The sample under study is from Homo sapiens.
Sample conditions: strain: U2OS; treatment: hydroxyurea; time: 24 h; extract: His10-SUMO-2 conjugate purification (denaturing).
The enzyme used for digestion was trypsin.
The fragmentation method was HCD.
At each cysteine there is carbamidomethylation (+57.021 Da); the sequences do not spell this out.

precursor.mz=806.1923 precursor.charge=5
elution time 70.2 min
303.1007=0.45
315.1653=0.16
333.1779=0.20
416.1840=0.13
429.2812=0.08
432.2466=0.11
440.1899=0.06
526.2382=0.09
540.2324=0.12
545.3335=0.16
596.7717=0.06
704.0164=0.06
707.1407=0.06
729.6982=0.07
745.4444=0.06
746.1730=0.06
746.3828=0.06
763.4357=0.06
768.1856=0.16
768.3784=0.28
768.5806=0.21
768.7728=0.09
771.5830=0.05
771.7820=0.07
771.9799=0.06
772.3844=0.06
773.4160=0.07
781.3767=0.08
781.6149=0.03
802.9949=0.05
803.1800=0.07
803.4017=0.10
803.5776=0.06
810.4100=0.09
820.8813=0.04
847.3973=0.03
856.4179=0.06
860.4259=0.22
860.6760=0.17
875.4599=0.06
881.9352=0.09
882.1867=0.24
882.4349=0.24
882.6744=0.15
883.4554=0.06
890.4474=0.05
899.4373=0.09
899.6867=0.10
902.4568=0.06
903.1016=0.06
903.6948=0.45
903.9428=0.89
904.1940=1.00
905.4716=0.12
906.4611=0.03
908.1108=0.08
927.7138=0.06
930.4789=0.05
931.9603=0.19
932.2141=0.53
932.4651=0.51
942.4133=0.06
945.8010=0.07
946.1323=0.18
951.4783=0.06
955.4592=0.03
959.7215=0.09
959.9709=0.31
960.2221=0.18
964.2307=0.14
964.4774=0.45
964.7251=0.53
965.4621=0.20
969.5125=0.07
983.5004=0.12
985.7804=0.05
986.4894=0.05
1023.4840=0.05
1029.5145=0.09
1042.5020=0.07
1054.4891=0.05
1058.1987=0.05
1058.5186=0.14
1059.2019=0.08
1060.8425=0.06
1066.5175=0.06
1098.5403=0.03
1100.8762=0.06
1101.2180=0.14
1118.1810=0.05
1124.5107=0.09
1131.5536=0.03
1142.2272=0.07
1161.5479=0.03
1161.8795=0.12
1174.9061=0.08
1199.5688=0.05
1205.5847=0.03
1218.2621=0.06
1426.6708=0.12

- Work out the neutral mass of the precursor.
  Taking the proton mass 1.00728 off the m/z and then multiplying by 5 gives 4025.925 Da.

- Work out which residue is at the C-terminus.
  Lysine, K.

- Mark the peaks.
  303.1007 = b2 | 315.1653 = y3-18 | 333.1779 = y3 | 416.1840 = b3 | 432.2466 = y4 | 540.2324 = b9(2+) | 545.3335 = y5 | 596.7717 = b10(2+) | 704.0164 = y17(3+) | 745.4444 = y7 | 771.5830 = y32(5+) | 771.7820 = y32(5+) M+1 | 771.9799 = y32(5+) M+2 | 772.3844 = b13-18(2+) | 781.3767 = b13(2+) | 905.4716 = y8 | 908.1108 = y22(3+) | 942.4133 = b8 | 945.8010 = y23(3+) | 946.1323 = y23(3+) M+1 | 983.5004 = y24(3+) | 1023.4840 = b17(2+) | 1058.1987 = y26(3+) | 1100.8762 = y27(3+) | 1101.2180 = y27(3+) M+1 | 1161.5479 = b28(3+) | 1161.8795 = b28(3+) M+1 | 1426.6708 = y12

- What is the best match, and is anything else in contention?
  [+42.0106]-MEISSHQSHLLQQLNEQRRQDVFCDCSILVEGK
Confidence in the match: very high